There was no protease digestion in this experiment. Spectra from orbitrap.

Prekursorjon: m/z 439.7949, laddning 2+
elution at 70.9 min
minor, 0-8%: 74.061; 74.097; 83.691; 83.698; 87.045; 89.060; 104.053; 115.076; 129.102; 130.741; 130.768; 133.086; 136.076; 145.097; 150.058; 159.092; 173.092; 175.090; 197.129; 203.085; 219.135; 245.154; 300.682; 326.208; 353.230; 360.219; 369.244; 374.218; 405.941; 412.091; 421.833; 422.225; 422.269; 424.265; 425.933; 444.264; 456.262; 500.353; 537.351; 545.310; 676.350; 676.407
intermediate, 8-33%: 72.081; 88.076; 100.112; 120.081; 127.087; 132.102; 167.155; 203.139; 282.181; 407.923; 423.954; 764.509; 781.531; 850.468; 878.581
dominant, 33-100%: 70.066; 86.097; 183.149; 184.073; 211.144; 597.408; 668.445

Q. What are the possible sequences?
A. PLAPVRIL (0.99)

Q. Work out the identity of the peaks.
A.
immonium P: 70.066
immonium V: 72.081
immonium L/I: 86.097
y1: 132.102
a2: 183.149
PV internal: 197.129
b2: 211.144
b3: 282.181
PVR internal: 353.230
APVR internal: 424.265
y4: 500.353
y5: 597.408
y6: 668.445
y7-17: 764.509
y7: 781.531
parent: 878.581

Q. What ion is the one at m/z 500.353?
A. m/z 500.353 is due to y4, that is, the last 4 residues (VRIL), charge 1+.

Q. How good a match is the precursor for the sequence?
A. Taking 439.7947 as the calculated m/z, the error equals +0.4 ppm.

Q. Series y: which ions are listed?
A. y1, y4, y5, y6 and y7.

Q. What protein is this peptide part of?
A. HEAT repeat-containing protein 1 (HEATR1, Q9H583), residues 490 to 497.